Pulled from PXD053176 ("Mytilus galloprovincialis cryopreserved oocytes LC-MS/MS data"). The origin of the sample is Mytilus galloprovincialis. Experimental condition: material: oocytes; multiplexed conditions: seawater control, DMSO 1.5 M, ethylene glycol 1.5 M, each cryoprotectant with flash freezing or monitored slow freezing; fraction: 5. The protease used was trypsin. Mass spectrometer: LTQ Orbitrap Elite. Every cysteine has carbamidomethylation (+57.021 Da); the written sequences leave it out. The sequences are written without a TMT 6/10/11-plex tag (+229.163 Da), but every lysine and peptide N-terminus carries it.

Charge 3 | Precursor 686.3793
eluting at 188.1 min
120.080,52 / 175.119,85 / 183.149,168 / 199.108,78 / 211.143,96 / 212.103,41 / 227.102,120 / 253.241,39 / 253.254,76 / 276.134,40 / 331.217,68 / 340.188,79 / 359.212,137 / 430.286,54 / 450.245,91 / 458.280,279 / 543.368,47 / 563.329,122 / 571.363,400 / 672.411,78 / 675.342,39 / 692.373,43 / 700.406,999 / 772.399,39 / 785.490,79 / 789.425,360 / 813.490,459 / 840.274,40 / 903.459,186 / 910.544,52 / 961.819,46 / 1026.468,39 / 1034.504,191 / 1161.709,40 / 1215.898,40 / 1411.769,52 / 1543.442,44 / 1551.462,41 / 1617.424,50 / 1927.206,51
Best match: EVIELPLMNPELFQR - confident, 99%
Calculated mass: 2056.1230 Da
Error: -3.4 ppm
Intensity explained: 89%
Backbone bonds with an ion: 13 of 14
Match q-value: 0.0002
Measured neutral mass: 2056.116 Da
Order not shown by the fragments: F13-Q14
Peak labels:
ion	m/z
y1	175.119
y3	450.245
y4	563.329
y5	692.373
y6	789.425
y7	903.459
y8	1034.504
b1	359.212
b2	458.280
b3	571.363
b4	700.406
b5	813.490
b6	910.544
y5-NH3	675.342
y6-NH3	772.399
a1	331.217
a2	430.286
a3	543.368
a4	672.411
a5	785.490
int LP-CO	183.149
int PE-CO	199.108
int LP	211.143
int NP	212.103
int PE	227.102
int FQ	276.134
int ELP	340.188
immonium F	120.080